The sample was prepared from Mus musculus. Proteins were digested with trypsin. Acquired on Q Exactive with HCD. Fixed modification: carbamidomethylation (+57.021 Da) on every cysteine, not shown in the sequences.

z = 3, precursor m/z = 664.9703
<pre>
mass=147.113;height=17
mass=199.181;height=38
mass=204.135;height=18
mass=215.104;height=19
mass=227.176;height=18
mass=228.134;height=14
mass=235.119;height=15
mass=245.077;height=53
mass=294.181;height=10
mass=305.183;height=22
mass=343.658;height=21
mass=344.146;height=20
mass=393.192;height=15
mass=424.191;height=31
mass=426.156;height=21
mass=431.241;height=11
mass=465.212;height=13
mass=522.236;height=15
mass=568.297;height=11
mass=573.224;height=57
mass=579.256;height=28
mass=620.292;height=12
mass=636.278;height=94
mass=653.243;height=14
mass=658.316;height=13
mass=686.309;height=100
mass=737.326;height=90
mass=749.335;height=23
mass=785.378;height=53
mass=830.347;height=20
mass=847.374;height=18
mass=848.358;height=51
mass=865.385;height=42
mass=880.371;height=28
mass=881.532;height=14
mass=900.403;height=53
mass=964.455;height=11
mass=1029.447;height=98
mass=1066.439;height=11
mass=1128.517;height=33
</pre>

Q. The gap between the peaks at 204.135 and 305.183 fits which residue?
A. The step is 101.048; threonine (T) has residue mass 101.048 and matches it.

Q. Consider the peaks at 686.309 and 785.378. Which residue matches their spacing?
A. The gap comes to 99.069. The residue that fits is valine (V), residue mass 99.068.

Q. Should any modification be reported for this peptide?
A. Nope.

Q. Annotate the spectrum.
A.
m/z 147.11: y1
m/z 204.14: y2
m/z 305.18: y3
m/z 465.21: y4
m/z 522.24: y5
m/z 579.26: y6
m/z 636.28: y7
m/z 737.33: y8
m/z 865.39: y9
m/z 964.46: y10
m/z 426.16: b4
m/z 573.22: b5
m/z 686.31: b6
m/z 343.66: b6++
m/z 785.38: b7
m/z 393.19: b7++
m/z 900.40: b8
m/z 1029.45: b9
m/z 1128.52: b10
m/z 847.37: y9-H2O
m/z 848.36: y9-NH3
m/z 424.19: y9-H2O++
m/z 658.32: a6
m/z 215.10: internal VD
m/z 228.13: internal VQ
m/z 245.08: internal DE
m/z 344.15: internal VDE

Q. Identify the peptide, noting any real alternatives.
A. HGCAFLVDEVQTGGGCTGK [very high, 99%]

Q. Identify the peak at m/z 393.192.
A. The peak at m/z 393.192 belongs to b7++, i.e. the first 7 residues (HGCAFLV), charge 2+.

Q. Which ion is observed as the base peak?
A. m/z 686.309 is identified as b6, representing the first 6 residues (HGCAFL), charge 1+.

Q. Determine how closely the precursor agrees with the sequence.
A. The error is +3.1 ppm, given a calculated m/z of 664.9683.